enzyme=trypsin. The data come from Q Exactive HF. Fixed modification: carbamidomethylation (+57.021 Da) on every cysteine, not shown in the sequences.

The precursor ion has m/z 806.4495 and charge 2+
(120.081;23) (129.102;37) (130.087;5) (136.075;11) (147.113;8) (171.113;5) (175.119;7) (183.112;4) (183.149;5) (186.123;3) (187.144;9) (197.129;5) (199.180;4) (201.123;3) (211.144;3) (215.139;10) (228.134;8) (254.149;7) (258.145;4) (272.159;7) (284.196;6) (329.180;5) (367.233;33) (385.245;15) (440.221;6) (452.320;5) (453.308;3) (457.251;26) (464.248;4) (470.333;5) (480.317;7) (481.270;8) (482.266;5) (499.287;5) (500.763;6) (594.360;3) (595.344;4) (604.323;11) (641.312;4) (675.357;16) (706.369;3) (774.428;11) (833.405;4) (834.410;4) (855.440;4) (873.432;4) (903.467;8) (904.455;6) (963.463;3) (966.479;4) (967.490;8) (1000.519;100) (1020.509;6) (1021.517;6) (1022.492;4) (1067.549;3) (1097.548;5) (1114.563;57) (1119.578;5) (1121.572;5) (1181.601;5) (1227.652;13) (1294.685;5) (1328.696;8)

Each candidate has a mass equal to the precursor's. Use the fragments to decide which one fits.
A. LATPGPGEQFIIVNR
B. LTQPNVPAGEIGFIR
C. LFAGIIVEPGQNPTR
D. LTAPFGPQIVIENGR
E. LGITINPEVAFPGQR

E. In terms of matched b and y ions, the counts are 1 for A, 2 for B, 1 for C, 2 for D and 14 for E.

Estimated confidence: 99%
What each peak is: 120.08 F immonium | 171.11 b2 | 175.12 y1 | 187.14 int. IT-CO | 197.13 int. IT-H2O | 215.14 int. IT | 228.13 int. IN | 254.15 int. GIT-H2O | 272.16 int. GIT | 284.20 b3 | 329.18 int. TIN | 367.23 b4-H2O | 385.25 b4 | 440.22 y4-NH3 | 457.25 y4 | 480.32 b5-H2O | 500.76 y9^2 | 594.36 b6-H2O | 595.34 b6-NH3 | 604.32 y5 | 675.36 y6 | 774.43 y7 | 903.47 y8 | 1000.52 y9 | 1114.56 y10 | 1227.65 y11 | 1328.70 y12